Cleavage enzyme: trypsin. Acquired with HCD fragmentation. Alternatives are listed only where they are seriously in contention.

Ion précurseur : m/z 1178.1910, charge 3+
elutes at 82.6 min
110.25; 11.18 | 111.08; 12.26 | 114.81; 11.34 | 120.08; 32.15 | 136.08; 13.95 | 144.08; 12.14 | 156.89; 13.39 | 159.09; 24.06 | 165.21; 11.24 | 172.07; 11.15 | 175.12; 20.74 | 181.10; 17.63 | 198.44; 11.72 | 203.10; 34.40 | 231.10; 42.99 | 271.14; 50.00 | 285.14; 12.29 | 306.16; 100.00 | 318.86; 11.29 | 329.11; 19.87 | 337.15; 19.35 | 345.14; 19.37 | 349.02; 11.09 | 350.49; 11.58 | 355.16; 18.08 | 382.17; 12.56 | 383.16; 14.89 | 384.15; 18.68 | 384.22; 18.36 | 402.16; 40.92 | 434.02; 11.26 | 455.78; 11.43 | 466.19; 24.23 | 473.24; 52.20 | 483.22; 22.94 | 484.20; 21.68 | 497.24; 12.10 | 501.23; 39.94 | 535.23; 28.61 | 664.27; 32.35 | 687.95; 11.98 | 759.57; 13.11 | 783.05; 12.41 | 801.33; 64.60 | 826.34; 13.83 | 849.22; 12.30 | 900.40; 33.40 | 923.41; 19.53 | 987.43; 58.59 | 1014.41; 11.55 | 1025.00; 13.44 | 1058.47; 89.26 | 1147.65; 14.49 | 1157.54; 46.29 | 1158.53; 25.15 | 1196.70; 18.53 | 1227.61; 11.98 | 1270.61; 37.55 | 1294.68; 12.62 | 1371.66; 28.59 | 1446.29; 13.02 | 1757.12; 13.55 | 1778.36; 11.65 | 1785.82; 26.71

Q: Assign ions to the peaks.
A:
ion	m/z
y(2)	306.16
y(9)	1058.47
y(6)	801.33
y(8)	987.43
a(5)	473.24
int. NGV	271.14
y(10)	1157.54
b(2)	231.10
b(4)	402.16
b(5)	501.23
y(11)	1270.61
a(2)	203.10
y(7)	900.40
y(5)	664.27
immonium F	120.08
y(4)	535.23
y(12)	1371.66
y(17)	1785.82
immonium W	159.09
b(5)-H2O	483.22
b(5)-NH3	484.20
y(1)	175.12
b(3)	345.14
b(4)-H2O	384.15
int. NGVI	384.22
immonium Y	136.08
int. NG-CO	144.08
int. NG	172.07

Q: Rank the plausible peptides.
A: TENGVIYQTFC[Carbamidomethyl]DMTSGGGGWTLVASVHENDMR
Estimated confidence: near certain

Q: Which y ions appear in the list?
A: y1, y2, y4, y5, y6, y7, y8, y9, y10, y11, y12 and y17.

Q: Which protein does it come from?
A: Intelectin-1 (ITLN1, Q8WWA0), residues 60 to 91.

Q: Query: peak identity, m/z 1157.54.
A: m/z: 1157.54 | Ion: y(10) | Description: the last 10 residues (VASVHENDMR), charge 1+

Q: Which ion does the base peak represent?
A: Peak m/z 306.16 -> y(2): the last 2 residues (MR), charge 1+.